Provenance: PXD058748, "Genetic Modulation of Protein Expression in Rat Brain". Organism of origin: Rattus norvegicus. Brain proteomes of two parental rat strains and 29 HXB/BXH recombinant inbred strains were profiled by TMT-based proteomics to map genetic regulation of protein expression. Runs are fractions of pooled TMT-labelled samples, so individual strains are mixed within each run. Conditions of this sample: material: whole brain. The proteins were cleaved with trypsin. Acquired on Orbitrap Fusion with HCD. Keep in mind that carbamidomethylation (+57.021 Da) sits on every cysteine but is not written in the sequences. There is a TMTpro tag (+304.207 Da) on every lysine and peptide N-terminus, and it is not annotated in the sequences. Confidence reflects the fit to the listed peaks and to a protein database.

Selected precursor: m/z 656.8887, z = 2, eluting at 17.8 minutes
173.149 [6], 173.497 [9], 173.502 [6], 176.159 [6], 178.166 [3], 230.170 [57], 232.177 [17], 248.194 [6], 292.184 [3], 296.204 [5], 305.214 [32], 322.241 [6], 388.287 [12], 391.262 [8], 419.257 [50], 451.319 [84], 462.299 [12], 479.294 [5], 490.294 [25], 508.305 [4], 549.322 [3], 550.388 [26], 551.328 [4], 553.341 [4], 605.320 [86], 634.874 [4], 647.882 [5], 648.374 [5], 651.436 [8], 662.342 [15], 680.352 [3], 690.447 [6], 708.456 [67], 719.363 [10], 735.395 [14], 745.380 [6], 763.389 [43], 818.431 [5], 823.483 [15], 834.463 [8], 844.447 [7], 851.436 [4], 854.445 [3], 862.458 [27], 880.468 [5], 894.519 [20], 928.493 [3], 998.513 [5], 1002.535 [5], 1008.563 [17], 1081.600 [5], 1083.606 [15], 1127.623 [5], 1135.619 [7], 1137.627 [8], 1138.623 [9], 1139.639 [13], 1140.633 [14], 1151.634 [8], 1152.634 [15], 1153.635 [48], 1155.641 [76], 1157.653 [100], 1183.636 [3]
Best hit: NADGTVK
Chance of being right: 99%
Modifications: only the fixed ones; Molecular formula: C44[13C]14H99N11[15N]4O18; Bond coverage: 6 of 6; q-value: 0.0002; From protein: Aldo-keto reductase family 1 member A1 (Akr1a1, P51635); Taxon: Rattus norvegicus; Neutral mass: 1311.763 Da
Assignments: 605.320 is b3, 451.319 is y1, 708.456 is y4, 419.257 is b1, 763.389 is b5, 305.214 is cleaved tag, 862.458 is b6, 550.388 is y2, 490.294 is b2, 894.519 is y6, 823.483 is y5, 662.342 is b4, 735.395 is a5, 462.299 is a2, 391.262 is a1, 651.436 is y3, 834.463 is a6, 844.447 is b6-H2O, 690.447 is y4-H2O, 745.380 is b5-H2O, 648.374 is p-NH3^2, 647.882 is p-H2O^2